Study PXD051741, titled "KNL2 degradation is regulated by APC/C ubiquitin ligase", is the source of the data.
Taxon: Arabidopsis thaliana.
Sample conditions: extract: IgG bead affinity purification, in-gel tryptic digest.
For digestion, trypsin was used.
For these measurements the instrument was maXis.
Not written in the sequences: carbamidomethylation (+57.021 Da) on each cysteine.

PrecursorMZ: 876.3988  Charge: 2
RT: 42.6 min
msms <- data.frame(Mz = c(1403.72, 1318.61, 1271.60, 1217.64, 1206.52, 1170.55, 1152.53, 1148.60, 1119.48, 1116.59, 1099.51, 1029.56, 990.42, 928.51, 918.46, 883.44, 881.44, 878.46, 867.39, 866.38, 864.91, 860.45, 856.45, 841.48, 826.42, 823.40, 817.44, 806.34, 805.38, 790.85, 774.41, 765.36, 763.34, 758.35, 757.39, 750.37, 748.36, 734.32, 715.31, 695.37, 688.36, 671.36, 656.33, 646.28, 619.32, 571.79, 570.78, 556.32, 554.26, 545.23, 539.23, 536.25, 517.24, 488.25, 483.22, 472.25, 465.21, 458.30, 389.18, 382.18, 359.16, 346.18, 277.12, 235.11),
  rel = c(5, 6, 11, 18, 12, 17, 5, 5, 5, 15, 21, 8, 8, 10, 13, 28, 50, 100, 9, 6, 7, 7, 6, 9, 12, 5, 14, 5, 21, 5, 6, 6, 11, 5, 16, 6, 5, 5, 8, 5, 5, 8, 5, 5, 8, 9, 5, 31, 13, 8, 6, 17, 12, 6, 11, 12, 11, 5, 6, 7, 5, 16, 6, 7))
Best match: TANM(ox)EDGVLGEFPAER (probable)
PTMs: oxidation on M4
Formula: C73H114N20O28S
Theoretical neutral mass: 1750.7832 Da
Error: -0.1 ppm
Bonds covered: 6 of 15
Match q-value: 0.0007
Order not fixed by the main ion series: T1-M4, E5-V8, P13-R16
Labelled peaks: {"y_4": 472.25, "y_5": 619.32, "y_6": 748.36, "y_7": 805.38, "precursor-H2O²⁺": 867.39, "y_8": 918.46, "y_12": 1318.61}